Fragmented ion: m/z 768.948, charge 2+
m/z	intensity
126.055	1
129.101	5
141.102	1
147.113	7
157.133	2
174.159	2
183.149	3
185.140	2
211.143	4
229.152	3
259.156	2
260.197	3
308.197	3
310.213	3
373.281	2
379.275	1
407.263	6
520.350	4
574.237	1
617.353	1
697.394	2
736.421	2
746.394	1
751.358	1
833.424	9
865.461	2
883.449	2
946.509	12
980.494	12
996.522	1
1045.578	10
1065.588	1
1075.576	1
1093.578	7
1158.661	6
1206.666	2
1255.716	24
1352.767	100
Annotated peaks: y12 at 1352.767 | y11 at 1255.716 | y8 at 946.509 | y9 at 1045.578 | y7 at 833.424 | y1 at 147.113 | internal PPLV at 407.263 | y10 at 1158.661 | y1-H2O at 129.101 | internal PPLVI at 520.350 | internal PL at 211.143 | internal PPL at 308.197 | y2 at 260.197 | internal PL-CO at 183.149 | internal PLV at 310.213 | y3 at 373.281 | a2 at 157.133 | y6 at 746.394 | y5 at 617.353
Candidate sequences:
* LAPPLVISEEDLLK, probability 99%
Calculated monoisotopic mass: 1535.8811 Da
Explained intensity: 81%
Neutral mass: 1535.881 Da

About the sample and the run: The protease here was trypsin.